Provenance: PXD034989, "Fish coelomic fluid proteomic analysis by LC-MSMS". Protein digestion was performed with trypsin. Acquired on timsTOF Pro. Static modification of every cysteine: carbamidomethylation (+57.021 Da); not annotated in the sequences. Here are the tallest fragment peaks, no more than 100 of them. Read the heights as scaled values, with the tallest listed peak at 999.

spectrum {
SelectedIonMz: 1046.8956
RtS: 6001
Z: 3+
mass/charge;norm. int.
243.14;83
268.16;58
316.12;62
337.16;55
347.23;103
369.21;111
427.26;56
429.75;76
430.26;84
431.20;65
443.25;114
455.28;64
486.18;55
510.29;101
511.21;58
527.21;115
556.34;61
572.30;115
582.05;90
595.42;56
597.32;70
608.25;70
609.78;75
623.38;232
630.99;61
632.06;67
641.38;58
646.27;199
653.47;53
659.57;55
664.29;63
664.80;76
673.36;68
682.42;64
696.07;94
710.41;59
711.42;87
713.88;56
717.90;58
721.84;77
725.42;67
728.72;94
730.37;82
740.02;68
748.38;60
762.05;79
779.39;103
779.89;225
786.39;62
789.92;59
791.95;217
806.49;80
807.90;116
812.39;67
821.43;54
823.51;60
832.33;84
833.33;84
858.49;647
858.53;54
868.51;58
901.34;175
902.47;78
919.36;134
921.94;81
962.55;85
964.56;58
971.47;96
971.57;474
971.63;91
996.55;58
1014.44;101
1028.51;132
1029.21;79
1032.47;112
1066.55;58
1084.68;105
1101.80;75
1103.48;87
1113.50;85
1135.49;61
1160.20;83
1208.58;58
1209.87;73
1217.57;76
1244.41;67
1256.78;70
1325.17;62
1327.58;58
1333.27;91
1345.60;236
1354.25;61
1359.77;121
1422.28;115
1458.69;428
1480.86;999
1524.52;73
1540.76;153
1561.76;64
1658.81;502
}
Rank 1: DAETQTDASIAIEIVTPEGIILPLDSVSLK (prob. 90%)
Modifications: none | Formula: C138H232N32O50 | Monoisotopic mass: 3137.6595 Da | Mass error: +1.7 ppm | Share of listed intensity explained: 48% | Cleavages seen: 11 of 29
Peak labels:
* 1480.86 = y14
* 858.49 = y8
* 1658.81 = b16
* 971.57 = y9
* 1458.69 = b14
* 1345.60 = b13
* 623.38 = internal PEGIIL
* 646.27 = b6
* 901.34 = b9-H2O
* 1540.76 = b15-NH3
* 919.36 = b9
* 527.21 = b5-H2O
* 443.25 = internal EIVT
* 1084.68 = y10
* 347.23 = y3
* 510.29 = internal PEGII
* 1014.44 = b10-H2O
* 1103.48 = b11
* 832.33 = b8
* 833.33 = b8 isotope
* 243.14 = internal IE
* 429.75 = y8++
* 455.28 = internal IEIV
* 1327.58 = b13-H2O
* 427.26 = internal IAIE